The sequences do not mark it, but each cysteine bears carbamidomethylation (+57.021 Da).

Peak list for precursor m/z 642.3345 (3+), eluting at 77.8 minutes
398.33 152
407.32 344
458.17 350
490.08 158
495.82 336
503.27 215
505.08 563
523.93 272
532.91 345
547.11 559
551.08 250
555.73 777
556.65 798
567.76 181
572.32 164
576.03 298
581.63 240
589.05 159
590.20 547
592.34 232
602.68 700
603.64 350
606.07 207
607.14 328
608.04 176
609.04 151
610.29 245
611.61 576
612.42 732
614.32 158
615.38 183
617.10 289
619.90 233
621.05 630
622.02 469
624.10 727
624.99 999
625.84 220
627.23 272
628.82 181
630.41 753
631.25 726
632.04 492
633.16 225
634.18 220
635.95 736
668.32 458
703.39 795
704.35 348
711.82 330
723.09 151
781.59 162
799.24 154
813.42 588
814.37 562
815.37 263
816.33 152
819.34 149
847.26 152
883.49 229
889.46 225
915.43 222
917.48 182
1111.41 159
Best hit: RGLAYNEIM(ox)SALSNTLR
Certainty: 99%
Mods: oxidation on M9; Matched intensity: 22%; Bond coverage: 7 of 16; Observed mass: 1923.982 Da; Order not shown by the fragments: R1-A4, Y5-I8, S10-A11, N14-T15, L16-R17
Fragment ions:
398.33  b4
503.27  y4
505.08  y9++
523.93  b9-H2O++
532.91  b9++
572.32  y5-H2O
590.20  y5
611.61  b11++
668.32  b12++
703.39  y6
704.35  y6 isotope
711.82  b13++
819.34  b15++
917.48  b8

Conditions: The sample under study is from Pieris rapae rapae. Sample conditions: health: wild-caught adult male. Cleavage enzyme: trypsin. Acquisition details: instrument Orbitrap Fusion Lumos, fragmentation CID. Fragment masses are of low resolution, good to about 0.5 m/z.